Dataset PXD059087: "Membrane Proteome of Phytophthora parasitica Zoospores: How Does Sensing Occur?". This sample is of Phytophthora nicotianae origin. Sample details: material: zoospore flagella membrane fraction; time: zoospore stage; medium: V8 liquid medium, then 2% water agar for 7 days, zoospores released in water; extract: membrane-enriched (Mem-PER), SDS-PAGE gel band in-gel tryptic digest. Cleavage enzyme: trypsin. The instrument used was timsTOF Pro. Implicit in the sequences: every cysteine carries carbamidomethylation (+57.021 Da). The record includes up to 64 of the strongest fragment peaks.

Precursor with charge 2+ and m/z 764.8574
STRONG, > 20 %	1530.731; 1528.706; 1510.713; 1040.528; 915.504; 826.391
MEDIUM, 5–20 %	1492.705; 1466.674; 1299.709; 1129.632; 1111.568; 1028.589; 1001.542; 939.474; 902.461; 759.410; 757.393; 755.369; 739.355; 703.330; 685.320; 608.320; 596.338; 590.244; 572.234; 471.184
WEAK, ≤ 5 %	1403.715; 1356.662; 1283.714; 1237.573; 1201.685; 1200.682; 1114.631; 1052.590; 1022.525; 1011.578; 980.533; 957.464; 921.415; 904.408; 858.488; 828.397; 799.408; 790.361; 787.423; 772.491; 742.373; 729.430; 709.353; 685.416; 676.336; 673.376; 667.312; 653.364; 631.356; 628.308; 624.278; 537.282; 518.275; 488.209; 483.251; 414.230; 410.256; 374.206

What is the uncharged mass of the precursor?
A neutral mass of 1527.700 Da follows from (m/z − 1.00728) × 2.

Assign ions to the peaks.
537.282	y5+
608.320	y6+ +A
739.355	y7+ +M
826.391	y8+ +S
939.474	y9+ +L
1040.528	y10+ +T
1111.568	y11+ +A
628.308	y13++ +GS
1356.662	y14+ +T
590.244	b7+
703.330	b8+ +L
790.361	b9+ +S
921.415	b10+ +M
1022.525	y10-H2O+
471.184	b6-H2O+
572.234	b7-H2O+
685.320	b8-H2O+
1528.706	precursor+

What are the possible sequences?
1) N(+0.98)GTGSATLSMAYAGAR: 98%

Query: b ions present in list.
b7, b8, b9 and b10.

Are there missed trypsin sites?
Zero missed sites.

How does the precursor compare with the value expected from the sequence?
Theory gives m/z 764.8567; the error is then +1.0 ppm.